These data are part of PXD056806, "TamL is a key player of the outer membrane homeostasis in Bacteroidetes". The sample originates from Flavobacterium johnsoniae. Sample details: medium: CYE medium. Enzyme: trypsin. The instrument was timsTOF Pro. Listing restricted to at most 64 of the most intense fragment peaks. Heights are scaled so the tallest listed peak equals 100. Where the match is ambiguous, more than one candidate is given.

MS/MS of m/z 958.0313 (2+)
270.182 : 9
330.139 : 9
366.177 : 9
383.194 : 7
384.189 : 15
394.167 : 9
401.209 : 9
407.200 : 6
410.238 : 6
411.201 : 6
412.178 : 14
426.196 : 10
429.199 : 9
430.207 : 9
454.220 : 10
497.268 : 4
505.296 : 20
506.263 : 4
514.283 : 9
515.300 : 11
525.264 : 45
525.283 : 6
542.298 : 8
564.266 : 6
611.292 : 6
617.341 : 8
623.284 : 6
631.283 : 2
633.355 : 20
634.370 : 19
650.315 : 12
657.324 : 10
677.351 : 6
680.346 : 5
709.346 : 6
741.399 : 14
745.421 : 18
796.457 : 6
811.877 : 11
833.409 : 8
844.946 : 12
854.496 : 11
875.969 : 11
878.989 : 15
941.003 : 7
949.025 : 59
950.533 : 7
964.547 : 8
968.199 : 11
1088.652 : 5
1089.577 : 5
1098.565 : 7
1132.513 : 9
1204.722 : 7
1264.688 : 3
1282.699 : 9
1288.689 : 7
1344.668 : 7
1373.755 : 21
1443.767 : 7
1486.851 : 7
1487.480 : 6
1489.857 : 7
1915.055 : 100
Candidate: SANGVLN(+0.98)GLQTLLQISSAK
Match confidence: fairly confident
PTMs: deamidation on N7; Chemical formula: C82H143N23O29; Monoisotopic mass: 1914.0422 Da; Error: +3.0 ppm; Matched intensity: 48%; Measured neutral mass: 1914.048 Da
Interpreted peaks:
1915.055 → precursor
949.025 → precursor-H2O^2+
525.264 → b6-NH3
1373.755 → y13
505.296 → y5
633.355 → y6
878.989 → y17^2+
412.178 → b5-NH3
657.324 → b7
1282.699 → b13
270.182 → internal GVL
330.139 → b4
542.298 → b6
1486.851 → y14
411.201 → b5-H2O
1088.652 → y10
1264.688 → b13-H2O